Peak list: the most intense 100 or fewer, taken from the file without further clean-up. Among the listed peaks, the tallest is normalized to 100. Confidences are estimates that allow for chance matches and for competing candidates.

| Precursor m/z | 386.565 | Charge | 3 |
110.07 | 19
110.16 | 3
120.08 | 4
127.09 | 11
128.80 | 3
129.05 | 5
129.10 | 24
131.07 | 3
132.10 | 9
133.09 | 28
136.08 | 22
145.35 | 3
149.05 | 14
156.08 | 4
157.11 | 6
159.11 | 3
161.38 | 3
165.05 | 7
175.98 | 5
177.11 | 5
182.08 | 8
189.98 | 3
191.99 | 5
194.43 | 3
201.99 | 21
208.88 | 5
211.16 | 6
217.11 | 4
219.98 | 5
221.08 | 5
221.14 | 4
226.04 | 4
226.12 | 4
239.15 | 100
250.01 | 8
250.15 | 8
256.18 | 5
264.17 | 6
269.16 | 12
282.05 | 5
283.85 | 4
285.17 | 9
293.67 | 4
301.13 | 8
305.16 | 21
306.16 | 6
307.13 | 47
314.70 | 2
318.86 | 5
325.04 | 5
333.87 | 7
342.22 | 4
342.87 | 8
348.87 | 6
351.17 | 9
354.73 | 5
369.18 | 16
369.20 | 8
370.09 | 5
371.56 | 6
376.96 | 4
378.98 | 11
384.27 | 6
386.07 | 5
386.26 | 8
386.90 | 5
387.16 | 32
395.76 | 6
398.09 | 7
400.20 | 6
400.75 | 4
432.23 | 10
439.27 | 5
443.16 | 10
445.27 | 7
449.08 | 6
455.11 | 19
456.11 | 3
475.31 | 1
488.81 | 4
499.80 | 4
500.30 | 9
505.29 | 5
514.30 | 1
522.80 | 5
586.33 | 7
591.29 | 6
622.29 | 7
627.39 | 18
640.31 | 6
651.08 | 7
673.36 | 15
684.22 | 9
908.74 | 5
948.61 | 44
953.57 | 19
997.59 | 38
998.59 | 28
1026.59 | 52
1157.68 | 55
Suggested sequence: RVKDKVYHL (secure, 99%)
Formula: C53H88N16O13
Calculated monoisotopic mass: 1156.6717 Da
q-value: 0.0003
From protein: Rhombotin-2 (LMO2, P25791)
Location: 109-117
Taxon: Homo sapiens
Order not shown by the fragments: R1-V2
Peak annotations: imm. H 110.07, b2-NH3++ 120.08, y1 132.10, imm. Y 136.08, b2-NH3 239.15, b4++ 250.15, b2 256.18, y2 269.16, b6-H2O++ 354.73, b3 384.27, int(VYH) 400.20, y3 432.23, b7++ 445.27, b8-NH3++ 505.29, b5 627.39, a8 998.59, b8 1026.59, precursor 1157.68

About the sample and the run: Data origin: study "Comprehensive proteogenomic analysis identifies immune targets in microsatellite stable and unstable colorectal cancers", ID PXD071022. Sample: Homo sapiens. Conditions of this sample: material: primary tumor tissue (colon); clinical group: colorectal adenocarcinoma; extract: HLA class I peptides (W6/32 immunoprecipitation). Keep in mind that nobody digested this sample with a protease before measuring it. The peptides were measured on Orbitrap Ascend.